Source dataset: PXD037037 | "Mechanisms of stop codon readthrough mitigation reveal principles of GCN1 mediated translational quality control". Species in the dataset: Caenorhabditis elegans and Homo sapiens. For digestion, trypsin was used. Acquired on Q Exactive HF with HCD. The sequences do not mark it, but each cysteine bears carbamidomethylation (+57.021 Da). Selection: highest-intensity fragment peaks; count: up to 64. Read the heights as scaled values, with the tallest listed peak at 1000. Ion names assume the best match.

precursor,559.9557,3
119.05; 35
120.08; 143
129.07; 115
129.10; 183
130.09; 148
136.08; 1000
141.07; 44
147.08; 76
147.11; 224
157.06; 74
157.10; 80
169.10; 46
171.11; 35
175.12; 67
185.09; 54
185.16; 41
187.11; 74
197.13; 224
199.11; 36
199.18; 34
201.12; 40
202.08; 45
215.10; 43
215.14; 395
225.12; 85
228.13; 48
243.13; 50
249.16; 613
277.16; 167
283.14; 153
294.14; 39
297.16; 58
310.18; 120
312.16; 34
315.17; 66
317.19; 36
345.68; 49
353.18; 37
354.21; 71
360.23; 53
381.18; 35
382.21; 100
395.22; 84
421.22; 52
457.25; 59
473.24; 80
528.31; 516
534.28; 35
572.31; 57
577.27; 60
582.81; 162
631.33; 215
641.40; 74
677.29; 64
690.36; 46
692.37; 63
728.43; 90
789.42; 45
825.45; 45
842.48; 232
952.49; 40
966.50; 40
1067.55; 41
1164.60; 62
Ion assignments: 147.11: y1 +K, 310.18: y2 +Y, 473.24: y3 +Y, 572.31: y4 +V, 966.50: y8, 1067.55: y9 +T, 534.28: y9 2+, 1164.60: y10 +P, 582.81: y10 2+, 631.33: y11 2+ +P, 243.13: b2 +EL, 129.10: y1-H2O, 130.09: y1-NH3, 147.08: y2-NH3 2+, 225.12: b2-H2O, 312.16: b3-H2O, 215.14: a2, 353.18: internal PPTG, 577.27: internal PPTGSH, 136.08: imm(Y)
Matches:
* ELSSPPTGSHIVYYK	0.99
Mods: none | Elemental formula: C77H116N18O24 | Precursor mass error: +2.6 ppm | Bond coverage: 9 of 14 | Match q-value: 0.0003 | From protein: Zinc metalloproteinase nas-11 (nas-11, Q21432) | Species: Caenorhabditis elegans | Neutral mass: 1676.845 Da | Order not fixed by the main ion series: E1-L2, G8-I11